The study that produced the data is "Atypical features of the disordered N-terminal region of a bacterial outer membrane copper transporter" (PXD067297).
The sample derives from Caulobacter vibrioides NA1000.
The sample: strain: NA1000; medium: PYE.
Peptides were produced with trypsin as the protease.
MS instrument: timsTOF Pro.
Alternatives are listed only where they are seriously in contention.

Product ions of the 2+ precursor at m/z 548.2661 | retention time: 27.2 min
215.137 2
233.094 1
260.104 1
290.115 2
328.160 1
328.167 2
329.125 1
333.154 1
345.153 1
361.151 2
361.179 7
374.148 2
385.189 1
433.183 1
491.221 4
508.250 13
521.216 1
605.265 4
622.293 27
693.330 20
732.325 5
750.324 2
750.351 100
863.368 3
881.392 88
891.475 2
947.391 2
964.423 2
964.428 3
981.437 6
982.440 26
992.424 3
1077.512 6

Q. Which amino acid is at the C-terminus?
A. Arginine (R).

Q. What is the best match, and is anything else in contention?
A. LTMGANFADR, probability 99%

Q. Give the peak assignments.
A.
750.351: y7
881.392: y8
622.293: y5
982.440: y9
693.330: y6
508.250: y4
361.179: y3
605.265: y5-NH3
491.221: y4-NH3
964.428: y9-H2O
374.148: MGAN internal
361.151: TMGA internal
328.167: b3-H2O
290.115: TMG internal
215.137: b2
333.154: ANF internal
385.189: b4-H2O
233.094: TM internal
260.104: MGA internal

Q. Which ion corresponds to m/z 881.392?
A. The m/z 881.392 peak is y8, meaning the last 8 residues (MGANFADR), charge 1+.

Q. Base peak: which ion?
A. For m/z 750.351, the assignment is y7: the last 7 residues (GANFADR), charge 1+.

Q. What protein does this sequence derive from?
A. TonB-dependent receptor (CCNA_02910, A0A0H3CBS1), residues 196 to 205.